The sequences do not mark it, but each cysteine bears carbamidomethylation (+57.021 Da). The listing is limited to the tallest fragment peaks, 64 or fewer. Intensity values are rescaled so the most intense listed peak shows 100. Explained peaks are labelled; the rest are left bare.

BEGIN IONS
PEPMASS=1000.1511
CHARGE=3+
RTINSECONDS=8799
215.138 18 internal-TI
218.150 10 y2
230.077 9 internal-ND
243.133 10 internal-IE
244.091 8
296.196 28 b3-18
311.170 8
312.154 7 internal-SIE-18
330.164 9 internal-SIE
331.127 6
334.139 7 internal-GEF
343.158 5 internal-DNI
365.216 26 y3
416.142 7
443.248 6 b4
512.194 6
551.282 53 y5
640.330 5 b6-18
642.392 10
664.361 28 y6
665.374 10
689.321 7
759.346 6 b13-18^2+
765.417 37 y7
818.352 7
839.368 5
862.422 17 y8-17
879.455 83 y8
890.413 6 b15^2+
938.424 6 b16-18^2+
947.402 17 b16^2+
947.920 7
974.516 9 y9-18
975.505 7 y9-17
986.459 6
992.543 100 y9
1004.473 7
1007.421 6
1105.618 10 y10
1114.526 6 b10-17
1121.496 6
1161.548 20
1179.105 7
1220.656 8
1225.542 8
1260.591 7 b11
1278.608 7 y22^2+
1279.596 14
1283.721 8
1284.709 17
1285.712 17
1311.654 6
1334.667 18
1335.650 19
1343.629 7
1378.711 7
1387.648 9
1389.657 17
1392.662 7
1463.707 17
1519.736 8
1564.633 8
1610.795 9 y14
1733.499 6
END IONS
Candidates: {"LSIETNDETKEQFEDNIINTIGEFAK": "very likely, 90%"}
Modified residues: none | Molecular formula: C130H204N32O49 | Intensity explained: 62% | Backbone bonds with an ion: 12 of 25 | Species: Mytilus edulis | Precursor neutral mass: 2997.431 Da | Order not fixed by the main ion series: L1-E4, T5-E11, F13-D15, G22-E23, A25-K26

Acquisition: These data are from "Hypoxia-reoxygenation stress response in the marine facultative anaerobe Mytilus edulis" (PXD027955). The sample comes from Mytilus edulis. The sample: material: digestive gland mitochondria; extract: phosphoprotein enrichment; treatment: normoxic control. Protease used: trypsin. The mass spectrometer used for acquisition was Q Exactive.